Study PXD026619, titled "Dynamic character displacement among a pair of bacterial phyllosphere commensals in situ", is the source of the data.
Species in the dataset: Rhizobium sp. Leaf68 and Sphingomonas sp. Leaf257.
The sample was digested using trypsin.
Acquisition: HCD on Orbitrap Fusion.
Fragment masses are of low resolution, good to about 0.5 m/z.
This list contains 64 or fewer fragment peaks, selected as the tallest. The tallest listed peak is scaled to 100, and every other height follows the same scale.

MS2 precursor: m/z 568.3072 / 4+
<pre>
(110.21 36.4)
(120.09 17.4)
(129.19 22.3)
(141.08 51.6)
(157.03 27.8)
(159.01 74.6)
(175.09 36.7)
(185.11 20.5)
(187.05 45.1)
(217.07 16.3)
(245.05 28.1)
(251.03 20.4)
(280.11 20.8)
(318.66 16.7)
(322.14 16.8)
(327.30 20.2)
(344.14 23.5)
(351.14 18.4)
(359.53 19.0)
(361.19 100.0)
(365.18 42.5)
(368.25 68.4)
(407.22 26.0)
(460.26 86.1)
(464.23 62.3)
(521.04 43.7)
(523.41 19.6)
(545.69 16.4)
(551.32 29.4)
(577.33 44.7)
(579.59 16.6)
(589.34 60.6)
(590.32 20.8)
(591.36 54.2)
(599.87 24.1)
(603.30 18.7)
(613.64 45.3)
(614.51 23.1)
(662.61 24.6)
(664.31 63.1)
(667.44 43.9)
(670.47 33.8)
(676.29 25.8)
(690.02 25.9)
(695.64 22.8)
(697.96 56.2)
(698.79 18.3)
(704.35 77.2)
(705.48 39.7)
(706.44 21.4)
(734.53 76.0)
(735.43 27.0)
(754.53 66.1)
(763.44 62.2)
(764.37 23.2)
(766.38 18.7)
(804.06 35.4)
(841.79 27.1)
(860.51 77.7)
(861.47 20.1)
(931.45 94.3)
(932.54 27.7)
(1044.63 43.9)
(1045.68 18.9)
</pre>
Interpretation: GEINHLVLAAAHLAGVDEVWR
Confidence in the match: very strong
Modified residues: none
Elemental formula: C102H160N30O29
Backbone bonds with an ion: 15 of 20
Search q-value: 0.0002
Observed mass: 2269.200 Da
Stretches of unproven order: G1-E2, I3-H5, A14-G15
Peaks accounted for: 110.21 immonium H, 157.03 y1-H2O, 159.01 immonium W, 175.09 y1, 187.05 b2, 344.14 y2-NH3, 361.19 y2, 460.26 y3, 545.69 b11++, 551.32 b5, 589.34 y4, 590.32 y4 iso1, 591.36 y10++, 662.61 y12++, 664.31 b6, 670.47 b13++, 695.64 y19+++, 697.96 y13++, 704.35 y5, 705.48 y5 iso1, 734.53 b15++, 754.53 y14++, 763.44 b7, 764.37 b7 iso1, 804.06 y15++, 841.79 b17++, 860.51 y7 or y16++, 931.45 y8, 932.54 y8 iso1, 1044.63 y9, 1045.68 y9 iso1